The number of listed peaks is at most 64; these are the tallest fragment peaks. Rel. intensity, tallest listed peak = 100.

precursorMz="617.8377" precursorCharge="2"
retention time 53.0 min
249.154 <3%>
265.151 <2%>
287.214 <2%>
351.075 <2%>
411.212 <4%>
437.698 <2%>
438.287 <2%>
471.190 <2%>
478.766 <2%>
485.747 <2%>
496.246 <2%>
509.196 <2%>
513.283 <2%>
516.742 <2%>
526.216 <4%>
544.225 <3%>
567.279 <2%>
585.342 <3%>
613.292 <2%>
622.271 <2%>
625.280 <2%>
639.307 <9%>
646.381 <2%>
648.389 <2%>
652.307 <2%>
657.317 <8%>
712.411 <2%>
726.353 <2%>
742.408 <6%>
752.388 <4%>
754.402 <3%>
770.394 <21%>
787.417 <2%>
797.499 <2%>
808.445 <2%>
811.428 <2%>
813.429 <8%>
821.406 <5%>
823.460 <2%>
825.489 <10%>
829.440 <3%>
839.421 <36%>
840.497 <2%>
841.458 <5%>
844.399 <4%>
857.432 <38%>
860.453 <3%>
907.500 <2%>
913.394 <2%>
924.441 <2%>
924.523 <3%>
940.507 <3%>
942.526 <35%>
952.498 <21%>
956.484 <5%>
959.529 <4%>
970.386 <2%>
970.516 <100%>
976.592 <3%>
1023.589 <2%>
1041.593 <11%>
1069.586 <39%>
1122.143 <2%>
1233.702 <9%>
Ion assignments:
265.15: y2 +VF
976.59: y8
544.23: b4
657.32: b5 +L
770.39: b6 +I
857.43: b7 +S
970.52: b8 +L
485.75: b8++
1069.59: b9 +V
959.53: y8-NH3
526.22: b4-H2O
639.31: b5-H2O
752.39: b6-H2O
839.42: b7-H2O
952.50: b8-H2O
742.41: a6
829.44: a7
942.53: a8
1041.59: a9
Likeliest peptide: EEERLISLVF
Estimated confidence: 99%
Modified residues: none; Calculated monoisotopic mass: 1233.6605 Da; Error: +0.3 ppm; From protein: Vacuolar protein sorting-associated protein 54 (VPS54, Q9P1Q0); Residues: 378-387

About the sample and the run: Sample from Homo sapiens. A protease was not used on the sample before the peptides were measured. MS instrument: Bruker Daltonics timsTOF series.